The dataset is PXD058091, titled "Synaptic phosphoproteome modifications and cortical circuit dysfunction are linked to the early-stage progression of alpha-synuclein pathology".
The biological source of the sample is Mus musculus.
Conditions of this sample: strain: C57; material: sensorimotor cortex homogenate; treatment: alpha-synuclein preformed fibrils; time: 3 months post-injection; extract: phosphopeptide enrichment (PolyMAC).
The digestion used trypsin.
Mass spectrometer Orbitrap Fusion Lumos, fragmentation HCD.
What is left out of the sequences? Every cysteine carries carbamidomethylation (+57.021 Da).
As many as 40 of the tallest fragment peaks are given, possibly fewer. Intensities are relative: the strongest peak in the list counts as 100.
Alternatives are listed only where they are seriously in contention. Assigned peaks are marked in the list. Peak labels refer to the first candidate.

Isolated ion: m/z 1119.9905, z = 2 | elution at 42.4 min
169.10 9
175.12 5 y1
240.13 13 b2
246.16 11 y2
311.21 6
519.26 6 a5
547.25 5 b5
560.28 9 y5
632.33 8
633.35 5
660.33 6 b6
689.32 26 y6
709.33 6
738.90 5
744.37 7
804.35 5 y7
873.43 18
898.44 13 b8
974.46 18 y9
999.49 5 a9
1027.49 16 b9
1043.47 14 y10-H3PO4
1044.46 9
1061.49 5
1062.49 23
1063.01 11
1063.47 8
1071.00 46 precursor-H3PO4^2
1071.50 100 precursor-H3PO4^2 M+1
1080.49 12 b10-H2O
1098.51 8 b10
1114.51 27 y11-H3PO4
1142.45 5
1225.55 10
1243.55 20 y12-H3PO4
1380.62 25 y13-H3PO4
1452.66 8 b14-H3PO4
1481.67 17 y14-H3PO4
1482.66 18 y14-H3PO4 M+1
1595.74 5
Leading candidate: [Gln->pyro-Glu]-QKGSYLTHEAS[Phospho]GLDEQGEAR
Match probability: 99%
Alternative assignments: none close
Modified residues: cyclisation to pyroglutamate on the N-terminus and phosphorylation on S11
Elemental formula: C90H140N27O38P
Calculated monoisotopic mass: 2237.9590 Da
Error: +3.3 ppm
Matched intensity: 76%
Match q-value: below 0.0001
Species: Mus musculus
Order not fixed by the main ion series: Q1-K2, G3-Y5, T7-H8, G12-L13, Q16-E18